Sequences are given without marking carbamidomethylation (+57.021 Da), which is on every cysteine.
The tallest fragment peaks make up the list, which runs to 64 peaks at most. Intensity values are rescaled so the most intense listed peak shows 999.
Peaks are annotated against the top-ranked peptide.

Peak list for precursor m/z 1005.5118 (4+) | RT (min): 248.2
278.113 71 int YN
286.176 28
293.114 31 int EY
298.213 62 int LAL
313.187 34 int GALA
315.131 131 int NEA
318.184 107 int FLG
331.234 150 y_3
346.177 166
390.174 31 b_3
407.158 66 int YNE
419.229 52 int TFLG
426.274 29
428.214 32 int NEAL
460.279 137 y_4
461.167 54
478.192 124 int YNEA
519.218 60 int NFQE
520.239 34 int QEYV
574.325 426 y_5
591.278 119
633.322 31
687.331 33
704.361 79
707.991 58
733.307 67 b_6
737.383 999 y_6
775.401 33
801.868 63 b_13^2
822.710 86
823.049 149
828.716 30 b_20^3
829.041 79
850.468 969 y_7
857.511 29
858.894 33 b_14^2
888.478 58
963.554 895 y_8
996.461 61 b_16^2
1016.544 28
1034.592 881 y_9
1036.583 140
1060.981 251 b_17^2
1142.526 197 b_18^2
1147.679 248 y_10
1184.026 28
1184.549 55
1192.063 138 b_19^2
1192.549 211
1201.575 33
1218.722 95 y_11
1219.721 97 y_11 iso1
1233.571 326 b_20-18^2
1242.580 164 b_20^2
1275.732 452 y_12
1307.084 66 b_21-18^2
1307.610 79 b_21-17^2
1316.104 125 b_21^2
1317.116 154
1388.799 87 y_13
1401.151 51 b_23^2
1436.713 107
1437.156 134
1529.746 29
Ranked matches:
#1 LM[Oxidation]EDLDRNKDQEVNFQEYVTFLGALALIYNEALK - 0.99
Modifications: oxidation on M2; Formula: C180H280N44O58S; Precursor mass error: +3.7 ppm; Bond coverage: 20 of 33; Protein's organism: Homo sapiens; Precursor neutral mass: 4018.018 Da

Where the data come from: Source species: Homo sapiens. The sample: material: cell line; strain: JHOS2. The protease used was trypsin. How were the ions fragmented? By HCD.